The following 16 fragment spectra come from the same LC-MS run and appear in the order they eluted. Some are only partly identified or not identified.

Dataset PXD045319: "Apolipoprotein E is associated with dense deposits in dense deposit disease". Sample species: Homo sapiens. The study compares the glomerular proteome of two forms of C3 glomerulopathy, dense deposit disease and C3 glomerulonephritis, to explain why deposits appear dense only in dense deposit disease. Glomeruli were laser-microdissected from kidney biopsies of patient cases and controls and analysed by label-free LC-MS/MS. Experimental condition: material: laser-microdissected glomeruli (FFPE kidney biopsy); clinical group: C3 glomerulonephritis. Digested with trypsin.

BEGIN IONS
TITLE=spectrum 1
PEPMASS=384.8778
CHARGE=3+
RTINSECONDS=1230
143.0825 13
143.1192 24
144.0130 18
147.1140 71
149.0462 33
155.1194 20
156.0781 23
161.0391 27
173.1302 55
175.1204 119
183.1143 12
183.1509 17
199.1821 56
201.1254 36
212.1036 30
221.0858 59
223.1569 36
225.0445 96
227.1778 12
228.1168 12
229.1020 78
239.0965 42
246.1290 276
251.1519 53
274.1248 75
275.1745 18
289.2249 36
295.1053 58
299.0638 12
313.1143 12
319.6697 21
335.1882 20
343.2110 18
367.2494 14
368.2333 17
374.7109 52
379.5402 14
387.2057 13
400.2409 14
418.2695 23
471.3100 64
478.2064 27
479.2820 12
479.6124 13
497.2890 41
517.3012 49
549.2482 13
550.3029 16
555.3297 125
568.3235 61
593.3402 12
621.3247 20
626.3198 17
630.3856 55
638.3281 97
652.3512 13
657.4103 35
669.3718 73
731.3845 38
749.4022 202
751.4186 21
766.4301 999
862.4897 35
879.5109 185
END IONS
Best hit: C(cam)IIPNHEK(me)K
Certainty: 0.85
Annotated peaks: {"y1": 147.1140, "y2": 289.2249, "y3": 418.2695, "y4": 555.3297, "y5": 669.3718, "y5++": 335.1882, "y6": 766.4301, "y7": 879.5109, "b2": 274.1248, "b3": 387.2057, "y3-NH3++": 201.1254, "y5-NH3": 652.3512, "y6-NH3": 749.4022, "y6-H2O++": 374.7109, "y7-NH3": 862.4897, "a2": 246.1290, "internal II-CO": 199.1821, "internal PN": 212.1036, "internal II": 227.1778, "internal PNHE": 478.2064}

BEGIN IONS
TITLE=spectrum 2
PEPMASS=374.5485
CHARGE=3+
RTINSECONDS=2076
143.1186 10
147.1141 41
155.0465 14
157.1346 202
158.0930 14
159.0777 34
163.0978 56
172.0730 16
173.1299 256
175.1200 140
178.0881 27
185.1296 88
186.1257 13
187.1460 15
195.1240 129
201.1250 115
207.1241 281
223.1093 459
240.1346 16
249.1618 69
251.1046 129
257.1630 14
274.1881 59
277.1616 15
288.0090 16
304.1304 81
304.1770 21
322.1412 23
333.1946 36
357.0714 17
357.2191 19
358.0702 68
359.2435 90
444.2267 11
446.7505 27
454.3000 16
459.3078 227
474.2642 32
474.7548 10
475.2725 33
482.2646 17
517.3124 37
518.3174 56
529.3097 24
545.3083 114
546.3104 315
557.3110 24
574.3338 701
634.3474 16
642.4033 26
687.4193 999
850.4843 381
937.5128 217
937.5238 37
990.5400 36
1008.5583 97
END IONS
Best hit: LASYLDK(cam)VR
Certainty: 0.75
Annotated peaks: {"y1": 175.1200, "y2": 274.1881, "y3": 459.3078, "y4": 574.3338, "y5": 687.4193, "y6": 850.4843, "y7": 937.5128, "y8": 1008.5583, "b2": 185.1296, "b8++": 474.2642, "y1-NH3": 158.0930, "y2-NH3": 257.1630, "y4-NH3": 557.3110, "y8-H2O": 990.5400, "a2": 157.1346, "internal AS": 159.0777, "internal SY-CO": 223.1093, "internal SY": 251.1046, "internal ASY-H2O": 304.1304, "internal ASY": 322.1412}

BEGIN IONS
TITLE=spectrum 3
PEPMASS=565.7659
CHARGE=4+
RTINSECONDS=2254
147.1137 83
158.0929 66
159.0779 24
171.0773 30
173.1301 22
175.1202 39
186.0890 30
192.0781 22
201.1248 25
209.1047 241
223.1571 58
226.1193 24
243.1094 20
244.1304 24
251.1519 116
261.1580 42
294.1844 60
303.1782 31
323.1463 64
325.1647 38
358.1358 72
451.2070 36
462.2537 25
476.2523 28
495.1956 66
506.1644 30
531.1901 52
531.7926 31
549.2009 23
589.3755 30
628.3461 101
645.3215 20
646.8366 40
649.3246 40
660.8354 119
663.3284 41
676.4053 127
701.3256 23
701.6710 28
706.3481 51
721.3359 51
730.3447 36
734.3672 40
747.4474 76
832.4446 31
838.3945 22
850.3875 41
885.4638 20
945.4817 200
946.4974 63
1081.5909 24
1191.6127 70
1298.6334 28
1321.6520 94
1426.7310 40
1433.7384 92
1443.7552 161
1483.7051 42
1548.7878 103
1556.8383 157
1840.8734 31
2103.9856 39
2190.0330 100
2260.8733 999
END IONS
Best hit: ASFNH(cam)FDKDHGGALGPEEFK
Certainty: 0.15
Competing matches: ASFNHFDKDH(cam)GGALGPEEFK [0.15]; ASFNHFDK(cam)DHGGALGPEEFK [0.05]
Too few site-determining ions to place the modification firmly.
Annotated peaks (top candidate): {"y1": 147.1137, "y2": 294.1844, "y5": 649.3246, "y5++": 325.1647, "y6": 706.3481, "y16": 1840.8734, "y18+++": 701.3256, "y19+++": 730.3447, "b2": 159.0779}

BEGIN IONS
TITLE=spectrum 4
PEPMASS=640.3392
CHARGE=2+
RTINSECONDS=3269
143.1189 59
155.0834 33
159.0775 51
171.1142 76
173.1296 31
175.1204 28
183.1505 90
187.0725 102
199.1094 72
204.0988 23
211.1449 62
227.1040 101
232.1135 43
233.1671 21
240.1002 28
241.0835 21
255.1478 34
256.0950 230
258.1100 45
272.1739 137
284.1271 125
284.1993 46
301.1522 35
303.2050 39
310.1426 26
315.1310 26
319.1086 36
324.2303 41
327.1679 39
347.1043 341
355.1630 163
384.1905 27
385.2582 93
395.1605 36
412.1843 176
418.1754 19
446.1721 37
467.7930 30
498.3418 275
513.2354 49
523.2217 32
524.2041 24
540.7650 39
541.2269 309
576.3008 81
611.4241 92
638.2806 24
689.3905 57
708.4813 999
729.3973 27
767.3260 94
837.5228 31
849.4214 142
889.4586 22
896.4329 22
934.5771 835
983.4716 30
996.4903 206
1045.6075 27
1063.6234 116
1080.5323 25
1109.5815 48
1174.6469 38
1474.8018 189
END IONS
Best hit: AVIFC(cam)LSADK(fo)K
Certainty: 0.25
Competing matches: AVIFC(cam)LSADKK(fo) [0.15]
Too few site-determining ions to place the modification firmly.
Annotated peaks (top candidate): {"y2": 303.2050, "y5": 576.3008, "y6": 689.3905, "y7": 849.4214, "y8": 996.4903, "y9": 1109.5815, "b2": 171.1142, "b3": 284.1993, "a2": 143.1189}

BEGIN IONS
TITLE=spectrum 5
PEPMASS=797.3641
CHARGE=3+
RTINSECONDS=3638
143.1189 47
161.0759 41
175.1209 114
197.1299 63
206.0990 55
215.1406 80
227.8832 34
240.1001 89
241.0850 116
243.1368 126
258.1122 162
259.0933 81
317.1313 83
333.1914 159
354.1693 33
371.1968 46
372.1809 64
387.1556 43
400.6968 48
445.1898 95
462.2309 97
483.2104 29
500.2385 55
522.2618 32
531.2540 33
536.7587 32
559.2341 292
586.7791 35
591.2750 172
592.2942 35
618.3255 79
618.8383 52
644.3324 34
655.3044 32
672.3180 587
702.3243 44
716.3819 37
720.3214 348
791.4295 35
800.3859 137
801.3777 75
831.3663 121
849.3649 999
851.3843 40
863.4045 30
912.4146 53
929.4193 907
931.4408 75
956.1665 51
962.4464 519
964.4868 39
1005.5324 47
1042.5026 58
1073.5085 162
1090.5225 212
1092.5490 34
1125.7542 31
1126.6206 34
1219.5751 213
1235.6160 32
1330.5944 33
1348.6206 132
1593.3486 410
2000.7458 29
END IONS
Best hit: (cam)-MQQNIQELEEQLEEEESAR
Certainty: 0.75
Annotated peaks: {"y1": 175.1209, "y3": 333.1914, "y4": 462.2309, "y5": 591.2750, "y6": 720.3214, "y7": 849.3649, "y8": 962.4464, "y9": 1090.5225, "y10": 1219.5751, "y11": 1348.6206, "b2": 317.1313, "b3": 445.1898, "b4": 559.2341, "b5": 672.3180, "b6": 800.3859, "b7": 929.4193, "b8": 1042.5026, "y6-H2O": 702.3243, "y7-H2O": 831.3663, "y9-H2O++": 536.7587, "y11-H2O": 1330.5944, "y14-NH3++": 851.3843, "b5-NH3": 655.3044, "a1": 161.0759, "internal EL-CO": 215.1406, "internal QE-H2O": 240.1001, "internal EE-H2O": 241.0850, "internal EL": 243.1368, "internal QE": 258.1122, "internal EE": 259.0933, "internal ELE-H2O": 354.1693, "internal IQE": 371.1968, "internal ELE": 372.1809, "internal EEQ": 387.1556, "internal QELE": 500.2385}

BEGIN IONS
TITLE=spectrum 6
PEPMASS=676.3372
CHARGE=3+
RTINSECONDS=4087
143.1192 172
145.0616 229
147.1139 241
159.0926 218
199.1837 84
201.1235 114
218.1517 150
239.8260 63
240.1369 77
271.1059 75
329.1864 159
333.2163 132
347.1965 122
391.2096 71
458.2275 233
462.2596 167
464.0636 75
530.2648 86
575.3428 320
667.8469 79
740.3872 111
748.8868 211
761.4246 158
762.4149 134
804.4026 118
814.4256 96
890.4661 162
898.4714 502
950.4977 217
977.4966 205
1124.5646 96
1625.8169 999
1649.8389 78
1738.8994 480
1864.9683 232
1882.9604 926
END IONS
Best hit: GSSGLEEK(me)TFSEWLESVK
Certainty: 0.70
Competing matches: GSSGLEE(me)KTFSEWLESVK [0.20]
Too few site-determining ions to place the modification firmly.
Annotated peaks (top candidate): {"y1": 147.1139, "y3": 333.2163, "y4": 462.2596, "y5": 575.3428, "y6": 761.4246, "y7": 890.4661, "y8": 977.4966, "y9": 1124.5646, "y12++": 748.8868, "y13": 1625.8169, "y14": 1738.8994, "y15++": 898.4714, "y16": 1882.9604, "b2": 145.0616, "y13-H2O++": 804.4026, "b4-H2O": 271.1059, "imm(W)": 159.0926}

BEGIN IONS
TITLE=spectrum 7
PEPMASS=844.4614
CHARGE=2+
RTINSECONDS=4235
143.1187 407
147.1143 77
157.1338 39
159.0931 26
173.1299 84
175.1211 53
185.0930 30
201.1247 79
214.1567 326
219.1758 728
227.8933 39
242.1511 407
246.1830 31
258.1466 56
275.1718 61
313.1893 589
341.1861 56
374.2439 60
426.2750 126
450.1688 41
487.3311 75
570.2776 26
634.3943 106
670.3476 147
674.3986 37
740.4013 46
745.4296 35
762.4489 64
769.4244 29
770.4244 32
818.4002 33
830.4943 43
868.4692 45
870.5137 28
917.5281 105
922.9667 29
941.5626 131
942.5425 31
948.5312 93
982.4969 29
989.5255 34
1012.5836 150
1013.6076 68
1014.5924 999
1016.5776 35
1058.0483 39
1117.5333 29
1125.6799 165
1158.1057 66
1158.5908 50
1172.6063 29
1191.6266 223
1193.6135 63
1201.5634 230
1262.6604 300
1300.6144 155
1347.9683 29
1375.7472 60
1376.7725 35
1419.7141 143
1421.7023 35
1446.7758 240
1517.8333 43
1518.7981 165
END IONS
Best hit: (cam)-LAALADQWQFLVQK
Certainty: 0.90
Annotated peaks: {"y1": 147.1143, "y2": 275.1718, "y3": 374.2439, "y4": 487.3311, "y5": 634.3943, "y6": 762.4489, "y7": 948.5312, "y9": 1191.6266, "y10": 1262.6604, "y11": 1375.7472, "y12": 1446.7758, "y13": 1517.8333, "b2": 242.1511, "b3": 313.1893, "b4": 426.2750, "b7": 740.4013, "y2-NH3": 258.1466, "y6-NH3": 745.4296, "a1": 143.1187, "a2": 214.1567, "imm(W)": 159.0931}

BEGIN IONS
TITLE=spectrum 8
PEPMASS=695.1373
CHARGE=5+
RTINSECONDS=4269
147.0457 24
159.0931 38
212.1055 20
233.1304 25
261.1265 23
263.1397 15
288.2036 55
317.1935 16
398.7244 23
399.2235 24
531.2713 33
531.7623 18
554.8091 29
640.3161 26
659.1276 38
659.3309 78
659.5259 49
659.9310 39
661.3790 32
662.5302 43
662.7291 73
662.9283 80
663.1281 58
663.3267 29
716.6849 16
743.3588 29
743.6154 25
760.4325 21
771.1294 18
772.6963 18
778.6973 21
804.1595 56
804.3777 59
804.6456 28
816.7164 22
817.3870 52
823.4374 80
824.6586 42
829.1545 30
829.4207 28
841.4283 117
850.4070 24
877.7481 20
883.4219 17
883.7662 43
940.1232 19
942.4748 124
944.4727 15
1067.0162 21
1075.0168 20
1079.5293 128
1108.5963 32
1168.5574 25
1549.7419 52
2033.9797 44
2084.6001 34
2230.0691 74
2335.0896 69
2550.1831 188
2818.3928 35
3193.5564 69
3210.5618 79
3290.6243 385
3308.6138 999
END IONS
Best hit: unidentified

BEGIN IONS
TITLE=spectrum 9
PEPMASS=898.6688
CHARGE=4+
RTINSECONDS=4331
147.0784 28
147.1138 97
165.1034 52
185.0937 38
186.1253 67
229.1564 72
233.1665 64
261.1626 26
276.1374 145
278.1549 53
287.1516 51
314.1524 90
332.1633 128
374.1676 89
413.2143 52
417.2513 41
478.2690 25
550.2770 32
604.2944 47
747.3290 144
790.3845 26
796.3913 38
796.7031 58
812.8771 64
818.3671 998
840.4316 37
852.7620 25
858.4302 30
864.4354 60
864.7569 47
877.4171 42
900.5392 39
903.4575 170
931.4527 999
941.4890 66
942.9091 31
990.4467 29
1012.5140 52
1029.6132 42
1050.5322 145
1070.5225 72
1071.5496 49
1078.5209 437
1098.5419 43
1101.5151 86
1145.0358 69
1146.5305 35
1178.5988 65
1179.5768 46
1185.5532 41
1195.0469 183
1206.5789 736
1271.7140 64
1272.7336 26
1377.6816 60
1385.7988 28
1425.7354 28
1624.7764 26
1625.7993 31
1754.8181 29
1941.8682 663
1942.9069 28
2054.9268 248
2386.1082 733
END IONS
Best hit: (cam)-FRC(cam)PEALFQPSFLGMESC(cam)GIHETTFNSIMK
Certainty: 0.65
Competing matches: FRC(cam)PE(cam)ALFQPSFLGMESC(cam)GIHETTFNSIMK [0.05]
Too few site-determining ions to place the modification firmly.
Annotated peaks (top candidate): {"y1": 147.1138, "y2": 278.1549, "y4": 478.2690, "y7": 840.4316, "y8": 941.4890, "y9": 1070.5225, "y10++": 604.2944, "y12": 1377.6816, "y14": 1624.7764, "y14++": 812.8771, "y15++": 877.4171, "y16++": 942.9091, "y17": 1941.8682, "y19++": 1101.5151, "y20++": 1145.0358, "y21": 2386.1082, "b5": 747.3290, "b5++": 374.1676, "b6": 818.3671, "b7": 931.4527, "b8": 1078.5209, "b9": 1206.5789, "b17": 2054.9268, "a7": 903.4575, "a8": 1050.5322, "internal PS": 185.0937, "internal LF-CO": 233.1665, "internal LF": 261.1626, "internal FQ": 276.1374, "internal PSF-H2O": 314.1524, "internal PSF": 332.1633}

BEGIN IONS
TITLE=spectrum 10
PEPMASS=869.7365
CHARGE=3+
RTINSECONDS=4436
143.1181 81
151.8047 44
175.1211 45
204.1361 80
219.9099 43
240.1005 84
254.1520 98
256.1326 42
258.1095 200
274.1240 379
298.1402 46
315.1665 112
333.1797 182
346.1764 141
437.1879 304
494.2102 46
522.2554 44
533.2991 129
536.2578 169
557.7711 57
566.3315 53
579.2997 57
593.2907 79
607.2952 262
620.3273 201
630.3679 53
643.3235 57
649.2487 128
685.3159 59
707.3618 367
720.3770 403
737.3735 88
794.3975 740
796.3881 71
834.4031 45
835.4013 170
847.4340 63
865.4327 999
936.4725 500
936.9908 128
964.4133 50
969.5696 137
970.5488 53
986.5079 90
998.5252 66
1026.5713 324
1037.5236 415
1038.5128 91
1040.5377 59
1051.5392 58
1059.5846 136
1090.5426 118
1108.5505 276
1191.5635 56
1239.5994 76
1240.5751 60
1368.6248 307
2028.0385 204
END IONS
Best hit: LC(cam)YVALDFEQEMATAASSSSLEK(cam)
Certainty: 0.60
Competing matches: LC(cam)YVALDFEQEMATAASSSSLE(cam)K [0.15]
Too few site-determining ions to place the modification firmly.
Annotated peaks (top candidate): {"y1": 204.1361, "y2": 333.1797, "y4": 533.2991, "y5": 620.3273, "y6": 707.3618, "y7": 794.3975, "y8": 865.4327, "y9": 936.4725, "y10": 1037.5236, "y11": 1108.5505, "y12": 1239.5994, "b2": 274.1240, "b3": 437.1879, "b4": 536.2578, "b5": 607.2952, "b6": 720.3770, "b7": 835.4013, "b11": 1368.6248, "y2-H2O": 315.1665, "y11-H2O": 1090.5426, "a5": 579.2997, "internal EQ-H2O": 240.1005, "internal EQ": 258.1095, "internal C(cam)YVA": 494.2102}

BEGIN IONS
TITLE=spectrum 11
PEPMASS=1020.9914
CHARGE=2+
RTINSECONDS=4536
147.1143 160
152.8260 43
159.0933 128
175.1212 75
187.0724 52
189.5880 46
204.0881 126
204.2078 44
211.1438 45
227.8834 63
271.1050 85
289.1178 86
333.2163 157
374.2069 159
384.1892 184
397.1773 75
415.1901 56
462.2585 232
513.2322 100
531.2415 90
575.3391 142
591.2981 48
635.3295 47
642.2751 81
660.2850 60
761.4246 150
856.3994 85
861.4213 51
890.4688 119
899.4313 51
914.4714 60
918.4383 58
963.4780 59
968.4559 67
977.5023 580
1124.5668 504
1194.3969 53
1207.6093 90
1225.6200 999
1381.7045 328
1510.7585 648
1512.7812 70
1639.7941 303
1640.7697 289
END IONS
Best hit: GSSGLEEK(fo)TFSEWLESVK
Certainty: 0.90
Annotated peaks: {"y1": 147.1143, "y3": 333.2163, "y4": 462.2585, "y5": 575.3391, "y6": 761.4246, "y7": 890.4688, "y8": 977.5023, "y9": 1124.5668, "y10": 1225.6200, "y11": 1381.7045, "y12": 1510.7585, "y13": 1639.7941, "b4": 289.1178, "b6": 531.2415, "b7": 660.2850, "y10-H2O": 1207.6093, "b4-H2O": 271.1050, "b5-H2O": 384.1892, "b6-H2O": 513.2322, "b7-H2O": 642.2751, "b9-H2O": 899.4313, "imm(W)": 159.0933}

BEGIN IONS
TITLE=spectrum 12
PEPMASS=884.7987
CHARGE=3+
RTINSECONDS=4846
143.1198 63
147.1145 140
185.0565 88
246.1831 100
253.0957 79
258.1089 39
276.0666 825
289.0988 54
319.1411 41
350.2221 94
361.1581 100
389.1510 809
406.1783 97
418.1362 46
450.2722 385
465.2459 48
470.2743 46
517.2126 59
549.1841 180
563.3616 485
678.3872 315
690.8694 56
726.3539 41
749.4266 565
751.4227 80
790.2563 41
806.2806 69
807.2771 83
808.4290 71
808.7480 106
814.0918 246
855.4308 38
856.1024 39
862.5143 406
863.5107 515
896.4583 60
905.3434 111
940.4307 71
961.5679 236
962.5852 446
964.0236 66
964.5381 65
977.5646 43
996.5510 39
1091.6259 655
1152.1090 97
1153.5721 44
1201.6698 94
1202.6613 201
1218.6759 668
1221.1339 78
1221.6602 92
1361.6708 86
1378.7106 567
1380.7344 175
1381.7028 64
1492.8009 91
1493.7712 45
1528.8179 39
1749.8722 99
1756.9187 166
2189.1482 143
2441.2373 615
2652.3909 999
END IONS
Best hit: VIHDNFGIVEGLMTTVH(cam)AITATQK
Certainty: 0.20
Competing matches: VIHDNFGIVEGLM(cam)TTVHAITATQK [0.10]
Too few site-determining ions to place the modification firmly.
Annotated peaks (top candidate): {"y1": 147.1145, "y14": 1528.8179, "y16": 1756.9187, "y18++": 964.0236, "y21++": 1152.1090, "b3": 350.2221, "b4": 465.2459, "b6": 726.3539, "b8": 896.4583, "b16-NH3++": 855.4308, "b20-NH3": 2189.1482, "precursor": 2652.3909}

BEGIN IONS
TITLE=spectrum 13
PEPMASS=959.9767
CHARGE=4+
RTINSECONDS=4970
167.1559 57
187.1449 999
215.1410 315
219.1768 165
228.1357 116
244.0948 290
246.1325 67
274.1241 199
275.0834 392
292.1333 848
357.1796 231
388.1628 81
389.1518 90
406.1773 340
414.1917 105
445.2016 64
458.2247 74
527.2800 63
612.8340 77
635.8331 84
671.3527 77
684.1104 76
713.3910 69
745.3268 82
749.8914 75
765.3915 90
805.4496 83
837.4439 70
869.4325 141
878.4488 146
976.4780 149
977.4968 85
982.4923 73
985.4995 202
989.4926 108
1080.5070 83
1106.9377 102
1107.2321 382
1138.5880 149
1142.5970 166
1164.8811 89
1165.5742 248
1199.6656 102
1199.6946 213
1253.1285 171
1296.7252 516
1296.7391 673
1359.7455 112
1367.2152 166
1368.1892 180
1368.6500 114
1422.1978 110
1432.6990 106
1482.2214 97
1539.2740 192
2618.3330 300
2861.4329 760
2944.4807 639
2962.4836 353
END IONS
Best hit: TIDDLEEK(ac)LAQAKEENVGLHQTLDQTLNELNC(cam)I
Certainty: 0.25
Competing matches: TIDDLEEKLAQAK(ac)EENVGLHQTLDQTLNELNC(cam)I [0.10]
Too few site-determining ions to place the modification firmly.
Annotated peaks (top candidate): {"y2": 292.1333, "y3": 406.1773, "y8": 976.4780, "b2": 215.1410, "b4": 445.2016, "b15++": 878.4488, "b20++": 1138.5880, "b22++": 1253.1285, "b23": 2618.3330, "b24++": 1367.2152, "b25": 2861.4329, "b26": 2962.4836, "y2-H2O": 274.1241, "y3-NH3": 389.1518, "y6-NH3": 745.3268, "b15-H2O++": 869.4325, "b25-H2O++": 1422.1978, "b26-H2O": 2944.4807, "a2": 187.1449, "internal LN": 228.1357, "internal EN": 244.0948, "internal NC(cam)": 275.0834, "internal LDQ": 357.1796, "internal AKEE": 458.2247}

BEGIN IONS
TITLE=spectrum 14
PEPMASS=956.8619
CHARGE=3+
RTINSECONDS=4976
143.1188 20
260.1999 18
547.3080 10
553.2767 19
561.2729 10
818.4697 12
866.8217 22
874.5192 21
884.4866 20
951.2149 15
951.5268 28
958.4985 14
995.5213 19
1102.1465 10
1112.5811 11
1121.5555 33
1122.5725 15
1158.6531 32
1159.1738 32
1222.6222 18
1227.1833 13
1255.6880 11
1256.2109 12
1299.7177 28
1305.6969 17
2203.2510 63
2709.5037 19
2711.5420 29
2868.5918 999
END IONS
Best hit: SALSGHLETVILGLLK(me)TPAQYDASELK
Certainty: 0.35
Annotated peaks: {"y2": 260.1999, "y5": 547.3080, "y10": 1121.5555, "y10++": 561.2729, "y20": 2203.2510, "y21++": 1158.6531, "y22++": 1227.1833, "y23++": 1255.6880, "b6": 553.2767, "b10": 995.5213, "b17++": 874.5192}

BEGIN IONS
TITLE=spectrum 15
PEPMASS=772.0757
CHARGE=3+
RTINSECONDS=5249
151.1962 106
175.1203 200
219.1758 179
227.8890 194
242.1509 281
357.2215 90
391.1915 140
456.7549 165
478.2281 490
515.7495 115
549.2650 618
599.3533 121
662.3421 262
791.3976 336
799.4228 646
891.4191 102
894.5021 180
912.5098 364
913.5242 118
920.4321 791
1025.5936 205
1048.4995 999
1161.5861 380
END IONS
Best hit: LK(fo)SLEAEILQLQEELASSER
Certainty: 0.45
Competing matches: (fo)-LKSLEAEILQLQEELASSER [0.35]; LKS(fo)LEAEILQLQEELASSER [0.10]
Too few site-determining ions to place the modification firmly.
Annotated peaks (top candidate): {"y1": 175.1203, "y3": 391.1915, "y4": 478.2281, "y5": 549.2650, "y6": 662.3421, "y7": 791.3976, "y8": 920.4321, "y9": 1048.4995, "y10": 1161.5861, "b3": 357.2215, "b5": 599.3533, "b7": 799.4228, "b8": 912.5098, "b8++": 456.7549, "b9": 1025.5936, "y9-H2O++": 515.7495, "b8-H2O": 894.5021, "internal LQ": 242.1509}

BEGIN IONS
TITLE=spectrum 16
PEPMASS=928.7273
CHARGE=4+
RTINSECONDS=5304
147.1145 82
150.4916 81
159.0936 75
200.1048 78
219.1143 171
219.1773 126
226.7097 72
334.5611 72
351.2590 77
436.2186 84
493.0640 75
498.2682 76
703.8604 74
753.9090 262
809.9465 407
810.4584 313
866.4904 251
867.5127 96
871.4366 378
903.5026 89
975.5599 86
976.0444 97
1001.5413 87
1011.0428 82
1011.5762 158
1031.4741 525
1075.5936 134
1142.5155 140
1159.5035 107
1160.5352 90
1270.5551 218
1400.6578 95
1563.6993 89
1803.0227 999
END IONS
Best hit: FK(me)DLGEENFKALVLIAFAQYLQQC(cam)PFEDHVK
Certainty: 0.15
Competing matches: FKDLGEENFK(me)ALVLIAFAQYLQQC(cam)PFEDHVK [0.15]
Too few site-determining ions to place the modification firmly.
Annotated peaks (top candidate): {"y1": 147.1145, "y4": 498.2682, "y7": 871.4366, "y7++": 436.2186, "y8": 1031.4741, "y9": 1159.5035, "y11": 1400.6578, "y12": 1563.6993, "b12++": 703.8604, "b14++": 809.9465, "b15++": 866.4904, "b16": 1803.0227, "b18++": 1011.0428, "y9-NH3": 1142.5155, "y10-NH3": 1270.5551, "internal AQ": 200.1048, "internal AF": 219.1143}